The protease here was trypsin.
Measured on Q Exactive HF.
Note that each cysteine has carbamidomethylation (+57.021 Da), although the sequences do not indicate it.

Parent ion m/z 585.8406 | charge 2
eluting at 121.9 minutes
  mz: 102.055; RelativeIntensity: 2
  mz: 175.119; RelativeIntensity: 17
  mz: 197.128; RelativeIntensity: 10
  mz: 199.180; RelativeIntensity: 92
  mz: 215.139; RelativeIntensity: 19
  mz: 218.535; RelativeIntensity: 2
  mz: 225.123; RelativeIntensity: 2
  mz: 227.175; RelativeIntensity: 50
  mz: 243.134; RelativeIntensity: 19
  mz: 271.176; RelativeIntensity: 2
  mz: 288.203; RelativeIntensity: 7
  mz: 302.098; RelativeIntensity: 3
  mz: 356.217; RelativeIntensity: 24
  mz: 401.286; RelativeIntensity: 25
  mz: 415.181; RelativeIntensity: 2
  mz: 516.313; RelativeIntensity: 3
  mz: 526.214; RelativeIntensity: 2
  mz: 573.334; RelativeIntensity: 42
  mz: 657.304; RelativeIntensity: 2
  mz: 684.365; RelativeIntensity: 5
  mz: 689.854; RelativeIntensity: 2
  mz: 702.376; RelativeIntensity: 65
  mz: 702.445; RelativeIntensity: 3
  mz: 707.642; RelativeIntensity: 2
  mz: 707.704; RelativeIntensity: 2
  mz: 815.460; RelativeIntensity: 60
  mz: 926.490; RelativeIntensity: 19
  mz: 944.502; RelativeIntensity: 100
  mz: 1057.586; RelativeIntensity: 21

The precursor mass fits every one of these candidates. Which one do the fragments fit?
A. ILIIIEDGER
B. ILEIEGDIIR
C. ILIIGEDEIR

Candidate B. The number of matched b and y ions is 4 for A, 11 for B and 5 for C.

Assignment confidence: 0.99
Fragment annotation:
175.119	y1
288.203	y2
401.286	y3
516.313	y4
573.334	y5
702.376	y6
815.460	y7
944.502	y8
1057.586	y9
227.175	b2
356.217	b3
271.176	y2-17
684.365	y6-18
926.490	y8-18
199.180	a2
215.139	int LE-28
225.123	int LE-18
243.134	int LE
302.098	int EGD
415.181	int IEGD
102.055	imm. E